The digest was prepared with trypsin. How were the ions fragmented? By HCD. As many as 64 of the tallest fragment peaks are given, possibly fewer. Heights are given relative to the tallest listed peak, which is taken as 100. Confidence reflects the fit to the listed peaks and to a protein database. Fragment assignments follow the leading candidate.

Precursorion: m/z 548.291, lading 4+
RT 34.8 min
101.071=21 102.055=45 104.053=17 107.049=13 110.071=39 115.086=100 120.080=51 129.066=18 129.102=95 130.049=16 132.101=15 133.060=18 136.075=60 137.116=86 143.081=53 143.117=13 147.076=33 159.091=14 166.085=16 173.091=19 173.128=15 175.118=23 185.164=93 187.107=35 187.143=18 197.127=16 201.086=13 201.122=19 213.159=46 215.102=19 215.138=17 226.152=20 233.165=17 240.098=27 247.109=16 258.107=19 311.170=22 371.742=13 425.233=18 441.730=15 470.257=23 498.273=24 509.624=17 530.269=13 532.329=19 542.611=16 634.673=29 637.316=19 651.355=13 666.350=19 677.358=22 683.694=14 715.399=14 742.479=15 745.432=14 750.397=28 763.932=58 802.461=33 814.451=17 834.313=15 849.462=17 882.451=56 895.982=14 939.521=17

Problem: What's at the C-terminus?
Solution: R (arginine).

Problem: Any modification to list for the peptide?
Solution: Negative.

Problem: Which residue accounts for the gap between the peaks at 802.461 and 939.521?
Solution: Gap: 137.060 | Match: histidine (H) | Residue mass: 137.059

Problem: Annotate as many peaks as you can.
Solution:
175.12,y1 +R
532.33,y4 +MLL
745.43,y6 +NV
802.46,y7 +G
939.52,y8 +H
470.26,y8²⁺
651.36,y11²⁺ +AKY
715.40,y12²⁺ +K
763.93,y13²⁺ +P
509.62,y13³⁺
814.45,y14²⁺ +T
895.98,y15²⁺ +Y
143.08,b2 +AA
115.09,a2
101.07,imm. Q
102.06,imm. E
104.05,imm. M
110.07,imm. H
136.08,imm. Y

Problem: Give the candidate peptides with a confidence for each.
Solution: AAEQYTPKAKYHGNVMLLR (confidence 99%)

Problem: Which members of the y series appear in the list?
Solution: y1, y4, y6, y7, y8, y11, y12, y13, y14 and y15.

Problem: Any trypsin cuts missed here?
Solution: The number of missed sites is 2: after K8 and K10.